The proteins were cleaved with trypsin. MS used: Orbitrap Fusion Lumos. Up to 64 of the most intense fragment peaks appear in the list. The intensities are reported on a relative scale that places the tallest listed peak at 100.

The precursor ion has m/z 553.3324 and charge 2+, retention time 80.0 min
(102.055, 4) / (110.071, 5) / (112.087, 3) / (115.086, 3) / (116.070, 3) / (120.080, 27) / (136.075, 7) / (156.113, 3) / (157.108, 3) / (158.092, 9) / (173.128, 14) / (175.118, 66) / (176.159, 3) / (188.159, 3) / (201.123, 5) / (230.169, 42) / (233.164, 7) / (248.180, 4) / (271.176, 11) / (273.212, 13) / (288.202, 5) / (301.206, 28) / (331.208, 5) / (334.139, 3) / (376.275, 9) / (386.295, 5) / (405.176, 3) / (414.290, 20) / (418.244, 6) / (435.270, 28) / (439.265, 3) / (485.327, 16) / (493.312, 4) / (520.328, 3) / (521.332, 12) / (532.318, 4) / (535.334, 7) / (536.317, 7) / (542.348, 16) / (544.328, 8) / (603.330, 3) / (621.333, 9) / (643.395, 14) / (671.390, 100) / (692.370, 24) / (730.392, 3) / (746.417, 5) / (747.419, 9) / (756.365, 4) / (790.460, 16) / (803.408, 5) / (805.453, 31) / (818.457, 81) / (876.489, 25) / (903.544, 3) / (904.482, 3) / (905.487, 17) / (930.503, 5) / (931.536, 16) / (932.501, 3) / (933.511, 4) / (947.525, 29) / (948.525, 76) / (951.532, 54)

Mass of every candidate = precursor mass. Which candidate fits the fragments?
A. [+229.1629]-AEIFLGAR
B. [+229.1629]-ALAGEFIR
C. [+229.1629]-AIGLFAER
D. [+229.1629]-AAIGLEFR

Choice B, [+229.1629]-ALAGEFIR. Matches among the b and y ions: 4 for A, 13 for B, 6 for C and 7 for D.

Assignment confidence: confident, 99%
Peak assignments:
102.055	imm(E)
112.087	imm(R-NH3)
120.080	imm(F)
157.108	y1-H2O+
158.092	y1-NH3+
175.118	y1+
230.169	tag ion
271.176	y2-NH3+
273.212	a1+
288.202	y2+
301.206	b1+
334.139	int. GEF
386.295	a2+
405.176	int. AGEF
414.290	b2+
418.244	y3-NH3+
435.270	y3+
485.327	b3+
542.348	b4+
544.328	p-H2O++
621.333	y5+
643.395	a5+
671.390	b5+
692.370	y6+
790.460	a6+
805.453	y7+
818.457	b6+
903.544	a7+
931.536	b7+